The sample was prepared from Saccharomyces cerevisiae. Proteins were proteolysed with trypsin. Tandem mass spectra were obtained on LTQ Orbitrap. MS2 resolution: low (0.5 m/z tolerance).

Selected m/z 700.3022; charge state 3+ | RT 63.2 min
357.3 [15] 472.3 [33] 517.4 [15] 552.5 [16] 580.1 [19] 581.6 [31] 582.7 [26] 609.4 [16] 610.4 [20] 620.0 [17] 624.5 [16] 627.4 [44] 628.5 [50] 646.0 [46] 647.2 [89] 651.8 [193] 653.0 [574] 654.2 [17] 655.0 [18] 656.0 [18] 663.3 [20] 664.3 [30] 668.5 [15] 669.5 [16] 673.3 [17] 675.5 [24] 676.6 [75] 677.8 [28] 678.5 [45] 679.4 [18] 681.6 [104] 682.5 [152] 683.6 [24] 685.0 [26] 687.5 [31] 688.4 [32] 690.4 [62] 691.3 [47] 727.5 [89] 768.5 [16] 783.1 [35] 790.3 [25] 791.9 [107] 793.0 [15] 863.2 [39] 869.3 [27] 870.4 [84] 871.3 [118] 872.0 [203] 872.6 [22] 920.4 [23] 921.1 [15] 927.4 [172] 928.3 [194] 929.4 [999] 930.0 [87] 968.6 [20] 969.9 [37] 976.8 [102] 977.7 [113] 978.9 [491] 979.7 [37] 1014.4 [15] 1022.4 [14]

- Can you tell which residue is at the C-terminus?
  K (lysine).

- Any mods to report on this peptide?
  Yes, specifically carbamidomethylation on C5, carbamidomethylation on C7 and a heavy SILAC label on K17.

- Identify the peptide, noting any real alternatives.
  AAVDC[+57.0215]EC[+57.0215]EFQNLEHNEK[+6.0201]
How sure: 99%

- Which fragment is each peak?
  m/z 647.2: y10(2+) or y15-H2O(3+)
m/z 653.0: y15(3+)
m/z 727.5: y11(2+)
m/z 791.9: y12(2+)
m/z 872.0: y13(2+)
m/z 929.4: y14(2+)
m/z 978.9: y15(2+)

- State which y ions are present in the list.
  y11, y12, y13, y14 and y15.

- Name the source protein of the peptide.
  Uncharacterized protein YPR148C (YPR148C, Q06523), residues 155 to 171.

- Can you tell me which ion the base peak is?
  At m/z 929.4: y14(2+), corresponding to the last 14 residues (DCECEFQNLEHNEK), charge 2+.

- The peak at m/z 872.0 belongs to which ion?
  m/z 872.0 is assigned as y13(2+), that is, the last 13 residues (CECEFQNLEHNEK), charge 2+.